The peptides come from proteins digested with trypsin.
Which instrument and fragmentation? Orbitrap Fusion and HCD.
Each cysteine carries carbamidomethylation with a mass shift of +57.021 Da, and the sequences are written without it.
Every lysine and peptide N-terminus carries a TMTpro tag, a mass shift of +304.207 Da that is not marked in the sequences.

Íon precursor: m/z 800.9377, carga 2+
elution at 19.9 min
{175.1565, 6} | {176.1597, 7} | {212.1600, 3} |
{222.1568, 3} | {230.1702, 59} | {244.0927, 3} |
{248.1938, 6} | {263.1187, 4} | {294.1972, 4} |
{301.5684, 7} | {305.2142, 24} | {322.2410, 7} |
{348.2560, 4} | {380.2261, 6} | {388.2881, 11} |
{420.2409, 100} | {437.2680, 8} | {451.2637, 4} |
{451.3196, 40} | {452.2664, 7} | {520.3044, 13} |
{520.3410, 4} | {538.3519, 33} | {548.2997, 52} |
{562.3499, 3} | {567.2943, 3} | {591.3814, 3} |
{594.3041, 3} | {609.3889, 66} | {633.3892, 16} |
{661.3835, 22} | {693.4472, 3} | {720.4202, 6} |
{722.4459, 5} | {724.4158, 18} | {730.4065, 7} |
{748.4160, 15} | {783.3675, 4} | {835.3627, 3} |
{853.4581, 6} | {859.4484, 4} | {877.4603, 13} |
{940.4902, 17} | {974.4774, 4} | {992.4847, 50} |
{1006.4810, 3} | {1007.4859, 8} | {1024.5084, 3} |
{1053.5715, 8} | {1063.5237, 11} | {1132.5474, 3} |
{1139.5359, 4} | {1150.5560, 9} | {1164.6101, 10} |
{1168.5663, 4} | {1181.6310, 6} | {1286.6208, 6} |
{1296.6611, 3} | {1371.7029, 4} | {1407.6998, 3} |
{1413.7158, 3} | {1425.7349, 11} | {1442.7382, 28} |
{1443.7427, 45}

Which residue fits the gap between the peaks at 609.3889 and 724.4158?
A residue mass of 115.0269, that of aspartate (D), matches the observed gap of 115.0269.

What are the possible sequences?
DQLSEDASK
Chance of being right: 99%

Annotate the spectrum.
305.21 [cleaved tag]; 420.24 [b1]; 451.32 [y1]; 520.30 [a2]; 520.34 [y2-H2O]; 538.35 [y2]; 548.30 [b2]; 591.38 [y3-H2O]; 609.39 [y3]; 633.39 [a3]; 661.38 [b3]; 720.42 [a4]; 724.42 [y4]; 730.41 [b4-H2O]; 748.42 [b4]; 853.46 [y5]; 859.45 [b5-H2O]; 877.46 [b5]; 940.49 [y6]; 974.48 [b6-H2O]; 992.48 [b6]; 1053.57 [y7]; 1063.52 [b7]; 1132.55 [b8-H2O]; 1150.56 [b8]; 1164.61 [y8-NH3]; 1181.63 [y8]

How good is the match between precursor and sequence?
The mass error is +0.5 ppm, as the calculated m/z is 800.9373.